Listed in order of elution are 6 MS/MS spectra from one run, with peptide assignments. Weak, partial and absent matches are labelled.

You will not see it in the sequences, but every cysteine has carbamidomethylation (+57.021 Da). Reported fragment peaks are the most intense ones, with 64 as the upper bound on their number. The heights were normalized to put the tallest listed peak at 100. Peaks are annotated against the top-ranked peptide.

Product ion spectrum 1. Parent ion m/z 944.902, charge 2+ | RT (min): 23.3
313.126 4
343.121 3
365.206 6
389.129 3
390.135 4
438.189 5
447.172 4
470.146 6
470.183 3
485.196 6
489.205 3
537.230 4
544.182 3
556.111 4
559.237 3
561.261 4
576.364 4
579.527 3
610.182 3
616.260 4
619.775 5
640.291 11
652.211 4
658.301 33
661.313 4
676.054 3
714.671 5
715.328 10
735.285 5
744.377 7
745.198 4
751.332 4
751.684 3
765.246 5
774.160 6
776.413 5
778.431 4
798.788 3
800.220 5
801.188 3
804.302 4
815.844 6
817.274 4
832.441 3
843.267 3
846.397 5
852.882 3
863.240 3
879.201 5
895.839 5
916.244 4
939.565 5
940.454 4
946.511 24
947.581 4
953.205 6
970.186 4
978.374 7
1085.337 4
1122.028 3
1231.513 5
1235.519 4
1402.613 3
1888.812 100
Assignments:
978.374,y8
1231.513,y11
616.260,y11 2+
389.129,b4
559.237,b6
658.301,b7
715.328,b8
470.183,b5-H2O
640.291,b7-H2O
1888.812,prec
Hits:
  GESDVAVGPVEGDEDREE | 0.70

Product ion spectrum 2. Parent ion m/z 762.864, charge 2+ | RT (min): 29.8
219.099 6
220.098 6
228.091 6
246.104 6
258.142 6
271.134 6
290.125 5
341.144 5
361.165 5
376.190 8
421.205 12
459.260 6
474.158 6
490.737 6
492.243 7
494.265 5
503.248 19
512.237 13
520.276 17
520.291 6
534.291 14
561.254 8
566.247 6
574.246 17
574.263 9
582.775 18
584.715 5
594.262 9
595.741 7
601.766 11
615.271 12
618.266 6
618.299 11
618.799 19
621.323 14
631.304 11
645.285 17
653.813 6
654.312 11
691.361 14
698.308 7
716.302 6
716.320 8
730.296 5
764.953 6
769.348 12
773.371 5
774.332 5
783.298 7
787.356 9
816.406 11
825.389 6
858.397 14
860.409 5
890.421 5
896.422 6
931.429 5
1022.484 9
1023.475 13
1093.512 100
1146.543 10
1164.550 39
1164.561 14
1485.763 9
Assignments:
219.099,y2
361.165,y4
503.248,y6
631.304,y7
258.142,b3
421.205,b4
520.276,b5
621.323,b6
1022.484,b10
1093.512,b11
1164.550,b12
1146.543,b12-H2O
Hits:
  SGLYVTSDAQAAAAAE | 0.99

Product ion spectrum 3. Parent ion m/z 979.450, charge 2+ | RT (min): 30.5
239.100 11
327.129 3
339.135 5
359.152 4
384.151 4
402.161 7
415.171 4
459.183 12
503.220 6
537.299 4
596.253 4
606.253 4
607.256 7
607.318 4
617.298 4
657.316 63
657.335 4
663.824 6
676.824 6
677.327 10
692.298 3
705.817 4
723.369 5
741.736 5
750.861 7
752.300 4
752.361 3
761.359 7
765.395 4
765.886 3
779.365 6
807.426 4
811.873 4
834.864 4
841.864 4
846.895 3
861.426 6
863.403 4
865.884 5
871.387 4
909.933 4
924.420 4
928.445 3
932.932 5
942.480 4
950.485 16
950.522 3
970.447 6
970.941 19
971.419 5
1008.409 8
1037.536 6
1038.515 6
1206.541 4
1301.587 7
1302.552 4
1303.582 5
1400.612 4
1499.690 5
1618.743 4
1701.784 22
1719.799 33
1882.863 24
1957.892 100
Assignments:
239.100,y2
402.161,y3
459.183,y4
606.253,y5
1008.409,y9
1301.587,y12
865.884,y16 2+
657.316,b6
950.485,b9
1037.536,b10
676.824,b13 2+
1499.690,b14
1719.799,b16
1882.863,b17
384.151,y3-H2O
1701.784,b16-H2O
932.932,b17-H2O 2+
970.447,prec-H2O 2+
970.941,prec-NH3 2+
1957.892,prec
359.152,DKD internal
Hits:
  NIADKDPPVSSNNFGYYG | 0.99

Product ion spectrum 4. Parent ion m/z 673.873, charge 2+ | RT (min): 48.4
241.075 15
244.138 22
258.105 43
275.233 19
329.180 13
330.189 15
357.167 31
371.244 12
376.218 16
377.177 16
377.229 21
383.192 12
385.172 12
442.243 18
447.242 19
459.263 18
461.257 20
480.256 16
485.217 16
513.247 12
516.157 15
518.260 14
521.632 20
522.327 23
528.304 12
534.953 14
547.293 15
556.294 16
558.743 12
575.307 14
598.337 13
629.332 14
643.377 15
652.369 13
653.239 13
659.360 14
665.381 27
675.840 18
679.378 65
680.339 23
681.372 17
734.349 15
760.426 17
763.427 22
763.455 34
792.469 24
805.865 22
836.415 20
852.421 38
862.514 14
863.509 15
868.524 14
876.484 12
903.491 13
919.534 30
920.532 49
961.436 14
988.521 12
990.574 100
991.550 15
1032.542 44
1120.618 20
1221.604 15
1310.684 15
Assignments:
763.455,y6
862.514,y7
919.534,y8
990.574,y9
258.105,b3
863.509,y7 M+1
Hits:
  ADAVAGVVNYVLR | 0.85

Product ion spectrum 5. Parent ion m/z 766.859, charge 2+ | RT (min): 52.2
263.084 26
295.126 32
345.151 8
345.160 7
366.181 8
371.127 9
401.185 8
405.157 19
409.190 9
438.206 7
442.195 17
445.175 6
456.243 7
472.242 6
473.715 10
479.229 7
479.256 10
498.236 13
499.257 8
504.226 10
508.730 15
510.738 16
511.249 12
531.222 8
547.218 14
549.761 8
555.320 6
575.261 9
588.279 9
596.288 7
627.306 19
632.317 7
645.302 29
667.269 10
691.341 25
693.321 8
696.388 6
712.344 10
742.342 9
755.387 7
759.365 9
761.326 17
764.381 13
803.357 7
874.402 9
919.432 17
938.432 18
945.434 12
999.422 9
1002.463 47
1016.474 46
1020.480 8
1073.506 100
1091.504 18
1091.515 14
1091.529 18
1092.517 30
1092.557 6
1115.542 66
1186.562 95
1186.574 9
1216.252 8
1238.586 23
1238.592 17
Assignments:
295.126,y2
442.195,y3
366.181,b3
479.256,b4
691.341,b6
919.432,b8
1020.480,b9
510.738,b9 2+
1091.515,b10
1238.586,b11
693.321,b12 2+
1002.463,b9-H2O
1073.506,b10-H2O
401.185,PMTA internal
498.236,PPMTA internal
645.302,PPMTAF internal
Hits:
  LHDIDPPMTAFFE | 0.99

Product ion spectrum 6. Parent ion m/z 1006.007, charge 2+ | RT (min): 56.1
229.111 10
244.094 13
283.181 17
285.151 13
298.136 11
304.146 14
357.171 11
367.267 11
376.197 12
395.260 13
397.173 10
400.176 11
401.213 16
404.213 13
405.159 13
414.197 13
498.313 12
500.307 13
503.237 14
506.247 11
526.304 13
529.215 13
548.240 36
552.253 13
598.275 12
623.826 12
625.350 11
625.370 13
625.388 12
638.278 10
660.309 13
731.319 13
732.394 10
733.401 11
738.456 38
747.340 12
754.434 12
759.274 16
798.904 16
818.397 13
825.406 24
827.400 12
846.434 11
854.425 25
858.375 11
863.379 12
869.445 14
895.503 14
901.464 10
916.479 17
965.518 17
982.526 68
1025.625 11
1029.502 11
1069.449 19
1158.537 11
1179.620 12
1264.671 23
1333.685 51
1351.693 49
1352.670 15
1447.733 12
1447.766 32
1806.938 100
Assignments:
304.146,y3
660.309,y6
747.340,y7
818.397,y8
1029.502,y10
1158.537,y11
526.304,b5
625.370,b6
738.456,b7
982.526,b9
1264.671,b12
1351.693,b13
1806.938,b17
414.197,y4-H2O
1333.685,b13-H2O
1447.766,b14-NH3
498.313,a5
244.094,DQ internal
Hits:
  MPALLVLDEPNASLDQVGE | 0.75
  MPALLVIDEPNASLDQVGE | 0.20
Leucine and isoleucine cannot be told apart here.

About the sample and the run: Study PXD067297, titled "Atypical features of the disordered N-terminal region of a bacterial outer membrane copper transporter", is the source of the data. The sample material stems from Caulobacter vibrioides NA1000. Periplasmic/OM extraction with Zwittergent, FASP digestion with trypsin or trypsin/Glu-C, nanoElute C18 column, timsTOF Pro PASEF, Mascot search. Recorded for this sample: strain: NA1000; medium: PYE. Proteolytic enzyme: trypsin. Instrument for these spectra: timsTOF Pro.